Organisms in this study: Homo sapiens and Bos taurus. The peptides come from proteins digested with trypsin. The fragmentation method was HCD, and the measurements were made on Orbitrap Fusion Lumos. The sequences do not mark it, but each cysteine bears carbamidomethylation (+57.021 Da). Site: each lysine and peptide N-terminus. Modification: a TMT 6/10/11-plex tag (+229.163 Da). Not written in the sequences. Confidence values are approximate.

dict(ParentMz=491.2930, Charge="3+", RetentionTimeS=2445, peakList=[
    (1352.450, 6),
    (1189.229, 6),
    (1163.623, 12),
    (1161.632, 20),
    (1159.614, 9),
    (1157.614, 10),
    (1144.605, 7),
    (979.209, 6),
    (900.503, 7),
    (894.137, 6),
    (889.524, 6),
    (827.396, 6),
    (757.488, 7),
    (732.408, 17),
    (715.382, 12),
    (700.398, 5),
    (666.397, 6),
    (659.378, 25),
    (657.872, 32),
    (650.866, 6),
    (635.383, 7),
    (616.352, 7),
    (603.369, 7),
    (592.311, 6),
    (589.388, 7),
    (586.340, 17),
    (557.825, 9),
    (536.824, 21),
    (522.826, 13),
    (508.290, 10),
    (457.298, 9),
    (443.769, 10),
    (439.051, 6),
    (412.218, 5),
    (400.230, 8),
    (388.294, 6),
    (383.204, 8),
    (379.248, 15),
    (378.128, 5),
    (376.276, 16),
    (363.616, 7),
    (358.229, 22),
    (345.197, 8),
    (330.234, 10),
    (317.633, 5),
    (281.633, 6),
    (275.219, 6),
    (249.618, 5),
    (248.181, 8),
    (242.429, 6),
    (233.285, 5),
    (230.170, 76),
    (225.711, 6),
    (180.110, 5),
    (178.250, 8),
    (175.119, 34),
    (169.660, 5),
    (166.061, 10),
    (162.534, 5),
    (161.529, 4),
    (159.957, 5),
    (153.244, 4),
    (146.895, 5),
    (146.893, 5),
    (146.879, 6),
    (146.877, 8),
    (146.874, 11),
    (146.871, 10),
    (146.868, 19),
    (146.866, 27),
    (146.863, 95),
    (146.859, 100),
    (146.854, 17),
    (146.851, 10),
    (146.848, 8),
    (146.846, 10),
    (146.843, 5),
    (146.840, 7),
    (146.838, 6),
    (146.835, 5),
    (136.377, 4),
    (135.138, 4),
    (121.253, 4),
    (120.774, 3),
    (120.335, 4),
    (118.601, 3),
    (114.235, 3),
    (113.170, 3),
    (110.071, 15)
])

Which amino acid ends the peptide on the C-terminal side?
Arginine, R.

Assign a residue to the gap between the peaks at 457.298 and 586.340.
The residue mass of glutamate (E) is 129.043, which matches the gap of 129.042.

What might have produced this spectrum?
{"QVEEKPQR": "confident, 99%"}

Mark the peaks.
175.119 = y1 | 230.170 = whole tag | 330.234 = a1 | 358.229 = b1 | 379.248 = y4++ | 383.204 = y3-NH3 | 400.230 = y3 | 443.769 = y5++ | 457.298 = b2 | 508.290 = y6++ | 536.824 = b5++ | 557.825 = y7++ | 586.340 = b3 | 715.382 = b4 | 757.488 = y4

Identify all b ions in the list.
b1, b2, b3, b4 and b5.

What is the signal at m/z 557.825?
The peak at m/z 557.825 is y7++: the last 7 residues (VEEKPQR), charge 2+.

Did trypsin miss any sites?
No missed cleavages.